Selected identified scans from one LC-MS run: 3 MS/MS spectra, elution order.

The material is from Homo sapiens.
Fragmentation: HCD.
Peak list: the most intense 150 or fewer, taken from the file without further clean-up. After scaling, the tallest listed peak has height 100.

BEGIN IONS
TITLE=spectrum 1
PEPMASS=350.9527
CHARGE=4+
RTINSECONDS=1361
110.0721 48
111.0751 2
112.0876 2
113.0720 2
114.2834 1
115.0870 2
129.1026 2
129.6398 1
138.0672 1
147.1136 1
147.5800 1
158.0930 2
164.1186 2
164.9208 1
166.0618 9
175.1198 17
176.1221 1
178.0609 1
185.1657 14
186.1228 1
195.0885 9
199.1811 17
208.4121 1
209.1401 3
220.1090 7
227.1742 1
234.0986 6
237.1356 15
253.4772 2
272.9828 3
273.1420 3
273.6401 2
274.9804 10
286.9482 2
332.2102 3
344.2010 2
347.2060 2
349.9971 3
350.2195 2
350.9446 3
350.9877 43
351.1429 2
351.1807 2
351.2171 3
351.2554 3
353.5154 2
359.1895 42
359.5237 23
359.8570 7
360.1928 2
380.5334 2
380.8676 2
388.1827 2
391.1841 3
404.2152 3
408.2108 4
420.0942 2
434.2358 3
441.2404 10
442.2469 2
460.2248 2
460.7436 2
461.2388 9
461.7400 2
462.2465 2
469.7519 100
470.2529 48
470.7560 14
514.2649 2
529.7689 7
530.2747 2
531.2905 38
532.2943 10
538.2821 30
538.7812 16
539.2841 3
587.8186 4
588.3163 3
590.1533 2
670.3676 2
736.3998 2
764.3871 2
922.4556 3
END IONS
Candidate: LLVHGGHRPSTAR
How sure: high, 99%
Identified fragments: 110.0721 = imm(H), 111.0751 = imm(H) M+1, 112.0876 = imm(R-NH3), 158.0930 = y1-NH3, 175.1198 = y1, 176.1221 = y1 M+1, 195.0885 = internal HG, 199.1811 = a2, 209.1401 = internal VH-CO, 227.1742 = b2, 237.1356 = internal VH, 344.2010 = y6++, 347.2060 = y3, 350.2195 = internal LVH, 351.1807 = internal VHGG, 359.1895 = y10+++, 359.5237 = y10+++ M+1, 359.8570 = y10+++ M+2, 360.1928 = y10+++ M+3, 404.2152 = y7-NH3++, 408.2108 = internal GGHR, 434.2358 = y4, 441.2404 = y8++, 460.7436 = y9-H2O++, 461.2388 = y9-NH3++, 461.7400 = y9-NH3++ M+1, 469.7519 = y9++, 470.2529 = y9++ M+1, 470.7560 = y9++ M+2, 514.2649 = y5-NH3, 529.7689 = y10-NH3++, 530.2747 = y10-NH3++ M+1, 531.2905 = y5, 532.2943 = y5 M+1, 538.2821 = y10++, 538.7812 = y10++ M+1, 539.2841 = y10++ M+2, 587.8186 = y11++, 588.3163 = y11++ M+1, 670.3676 = y6-NH3

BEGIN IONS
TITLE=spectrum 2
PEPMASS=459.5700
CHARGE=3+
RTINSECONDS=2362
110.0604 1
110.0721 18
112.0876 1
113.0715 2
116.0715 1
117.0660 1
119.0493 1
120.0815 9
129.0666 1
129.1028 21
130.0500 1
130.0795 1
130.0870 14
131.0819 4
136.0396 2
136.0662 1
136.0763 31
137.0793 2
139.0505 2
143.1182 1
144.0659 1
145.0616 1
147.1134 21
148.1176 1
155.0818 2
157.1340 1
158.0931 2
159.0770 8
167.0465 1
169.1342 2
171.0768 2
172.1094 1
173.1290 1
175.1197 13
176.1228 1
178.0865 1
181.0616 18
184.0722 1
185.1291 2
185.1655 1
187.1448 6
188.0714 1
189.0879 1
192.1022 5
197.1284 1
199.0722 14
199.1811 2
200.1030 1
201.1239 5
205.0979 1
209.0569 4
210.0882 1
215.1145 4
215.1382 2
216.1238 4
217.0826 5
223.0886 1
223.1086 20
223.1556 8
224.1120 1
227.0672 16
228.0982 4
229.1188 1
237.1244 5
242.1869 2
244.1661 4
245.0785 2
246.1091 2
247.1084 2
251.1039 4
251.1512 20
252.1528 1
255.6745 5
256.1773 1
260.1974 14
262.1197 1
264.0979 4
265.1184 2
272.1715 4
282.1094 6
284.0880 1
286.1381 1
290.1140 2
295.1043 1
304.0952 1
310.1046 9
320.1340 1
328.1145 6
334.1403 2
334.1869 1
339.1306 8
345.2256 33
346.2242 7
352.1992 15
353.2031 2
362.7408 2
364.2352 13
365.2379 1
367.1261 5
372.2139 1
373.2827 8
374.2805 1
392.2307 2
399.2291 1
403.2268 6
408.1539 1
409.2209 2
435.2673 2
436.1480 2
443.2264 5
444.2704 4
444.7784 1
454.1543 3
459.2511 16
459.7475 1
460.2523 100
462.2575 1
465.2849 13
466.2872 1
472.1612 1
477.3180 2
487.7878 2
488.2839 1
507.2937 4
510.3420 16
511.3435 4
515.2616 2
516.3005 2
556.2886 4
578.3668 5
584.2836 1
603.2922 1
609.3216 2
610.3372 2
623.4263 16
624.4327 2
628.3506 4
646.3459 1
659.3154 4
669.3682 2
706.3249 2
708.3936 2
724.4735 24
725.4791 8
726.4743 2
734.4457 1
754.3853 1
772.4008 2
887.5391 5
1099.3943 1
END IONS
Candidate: EDTGSYTLHIIK
How sure: fairly high, 90%
Identified fragments: 110.0721 = imm(H), 129.1028 = y1-H2O, 130.0870 = y1-NH3, 136.0763 = imm(Y), 137.0793 = imm(Y) M+1, 147.1134 = y1, 148.1176 = y1 M+1, 187.1448 = y3++, 217.0826 = a2, 227.0672 = b2-H2O, 228.0982 = internal TGS-H2O, 242.1869 = y2-H2O, 245.0785 = b2, 246.1091 = internal TGS, 255.6745 = y4++, 256.1773 = y4++ M+1, 260.1974 = y2, 328.1145 = b3-H2O, 334.1869 = internal TLH-H2O, 352.1992 = internal TLH, 353.2031 = internal TLH M+1, 362.7408 = y6++, 364.2352 = internal LHI, 365.2379 = internal LHI M+1, 373.2827 = y3, 435.2673 = y7-H2O++, 444.2704 = y7++, 465.2849 = internal TLHI, 466.2872 = internal TLHI M+1, 477.3180 = internal LHII, 487.7878 = y8++, 507.2937 = y9-H2O++, 510.3420 = y4, 511.3435 = y4 M+1, 515.2616 = internal YTLH, 516.3005 = y9++, 623.4263 = y5, 624.4327 = y5 M+1, 724.4735 = y6, 725.4791 = y6 M+1, 887.5391 = y7

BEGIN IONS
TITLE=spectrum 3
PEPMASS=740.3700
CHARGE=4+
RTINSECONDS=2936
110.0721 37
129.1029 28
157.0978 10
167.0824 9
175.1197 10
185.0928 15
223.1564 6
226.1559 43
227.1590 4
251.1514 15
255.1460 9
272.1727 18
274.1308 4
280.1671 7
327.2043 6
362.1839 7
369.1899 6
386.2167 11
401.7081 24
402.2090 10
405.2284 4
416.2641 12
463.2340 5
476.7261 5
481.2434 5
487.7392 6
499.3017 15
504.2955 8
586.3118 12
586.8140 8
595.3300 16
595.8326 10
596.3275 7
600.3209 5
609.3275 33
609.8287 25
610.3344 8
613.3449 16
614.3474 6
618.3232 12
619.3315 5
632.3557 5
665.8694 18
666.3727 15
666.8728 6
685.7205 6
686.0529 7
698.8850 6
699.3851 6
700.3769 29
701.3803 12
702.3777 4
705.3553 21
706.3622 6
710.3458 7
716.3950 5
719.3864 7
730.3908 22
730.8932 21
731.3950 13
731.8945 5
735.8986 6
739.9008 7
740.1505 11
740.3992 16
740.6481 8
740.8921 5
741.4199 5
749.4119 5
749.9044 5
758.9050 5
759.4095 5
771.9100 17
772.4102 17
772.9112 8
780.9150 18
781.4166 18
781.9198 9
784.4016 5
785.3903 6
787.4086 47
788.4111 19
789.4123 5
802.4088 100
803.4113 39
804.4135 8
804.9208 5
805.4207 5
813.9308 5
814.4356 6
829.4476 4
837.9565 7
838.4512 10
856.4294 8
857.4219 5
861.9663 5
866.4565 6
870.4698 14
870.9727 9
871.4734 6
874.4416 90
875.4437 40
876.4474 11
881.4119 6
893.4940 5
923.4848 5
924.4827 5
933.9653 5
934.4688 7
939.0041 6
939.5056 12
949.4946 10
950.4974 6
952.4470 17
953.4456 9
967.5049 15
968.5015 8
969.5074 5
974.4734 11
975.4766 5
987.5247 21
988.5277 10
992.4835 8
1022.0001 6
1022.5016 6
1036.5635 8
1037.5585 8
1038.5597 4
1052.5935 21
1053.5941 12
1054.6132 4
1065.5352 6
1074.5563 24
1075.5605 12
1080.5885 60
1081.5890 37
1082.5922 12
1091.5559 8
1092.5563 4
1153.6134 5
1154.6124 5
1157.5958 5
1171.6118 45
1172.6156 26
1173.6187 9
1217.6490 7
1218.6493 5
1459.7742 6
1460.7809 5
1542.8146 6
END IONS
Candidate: [Carbamyl]-GVTGYFTVTLYSETPKPSISSSNLNPR
How sure: fairly high, 90%
Identified fragments: 175.1197 = y1, 255.1460 = y2-NH3, 272.1727 = y2, 327.2043 = internal TPK, 369.1899 = y3-NH3, 386.2167 = y3, 499.3017 = y4, 586.3118 = y11++, 586.8140 = y11++ M+1, 613.3449 = y5, 614.3474 = y5 M+1, 698.8850 = y13++, 699.3851 = y13++ M+1, 700.3769 = y6, 701.3803 = y6 M+1, 702.3777 = y6 M+2, 749.4119 = y14++, 787.4086 = y7, 788.4111 = y7 M+1, 789.4123 = y7 M+2, 813.9308 = y15++, 814.4356 = y15++ M+1, 856.4294 = y8-H2O, 857.4219 = y8-NH3, 874.4416 = y8, 875.4437 = y8 M+1, 876.4474 = y8 M+2, 933.9653 = b17-H2O++, 934.4688 = b17-NH3++, 987.5247 = y9, 988.5277 = y9 M+1, 1074.5563 = y10, 1075.5605 = y10 M+1, 1171.6118 = y11, 1172.6156 = y11 M+1, 1173.6187 = y11 M+2